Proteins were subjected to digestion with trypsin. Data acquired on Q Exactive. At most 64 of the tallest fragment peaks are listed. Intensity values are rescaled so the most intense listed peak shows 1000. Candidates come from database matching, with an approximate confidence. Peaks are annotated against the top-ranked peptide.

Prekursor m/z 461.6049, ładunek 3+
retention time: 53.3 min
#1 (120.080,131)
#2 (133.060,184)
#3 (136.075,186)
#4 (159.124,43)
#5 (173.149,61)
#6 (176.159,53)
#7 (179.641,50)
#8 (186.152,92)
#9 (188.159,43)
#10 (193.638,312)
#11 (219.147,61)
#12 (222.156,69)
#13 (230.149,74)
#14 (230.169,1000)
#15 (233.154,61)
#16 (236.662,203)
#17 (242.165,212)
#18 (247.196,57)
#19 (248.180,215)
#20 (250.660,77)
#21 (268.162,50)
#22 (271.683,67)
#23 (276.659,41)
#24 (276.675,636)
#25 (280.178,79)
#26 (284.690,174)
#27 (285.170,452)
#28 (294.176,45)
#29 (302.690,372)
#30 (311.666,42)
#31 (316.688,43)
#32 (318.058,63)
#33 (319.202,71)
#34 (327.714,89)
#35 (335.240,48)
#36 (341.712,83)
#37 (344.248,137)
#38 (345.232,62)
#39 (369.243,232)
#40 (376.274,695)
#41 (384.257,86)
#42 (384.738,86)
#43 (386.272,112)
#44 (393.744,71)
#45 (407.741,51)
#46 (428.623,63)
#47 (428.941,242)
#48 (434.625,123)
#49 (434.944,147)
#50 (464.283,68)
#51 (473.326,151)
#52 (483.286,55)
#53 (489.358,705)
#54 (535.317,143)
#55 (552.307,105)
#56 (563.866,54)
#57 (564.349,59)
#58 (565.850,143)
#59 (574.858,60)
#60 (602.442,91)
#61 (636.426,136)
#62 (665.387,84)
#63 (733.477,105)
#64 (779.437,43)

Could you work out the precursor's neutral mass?
1381.793 Da. Working: subtract the proton mass 1.00728 from the m/z, then multiply by 3.

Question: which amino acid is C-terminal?
That is lysine (K).

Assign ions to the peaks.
{"imm. F": 120.080, "b1(2+)": 193.638, "whole tag": 230.169, "b2(2+)": 242.165, "b3-H3PO4(2+)": 276.675, "y1": 376.274, "b1": 386.272, "precursor-H3PO4(3+)": 428.941, "y2": 489.358, "y3": 636.426, "y4": 733.477}

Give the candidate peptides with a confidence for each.
[TMT6plex]-RPS[Phospho]PFLK[TMT6plex]
Assignment confidence: 0.99

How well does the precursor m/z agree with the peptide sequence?
Theoretical m/z 461.6036; mass error +2.9 ppm.

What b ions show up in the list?
b1 and b2.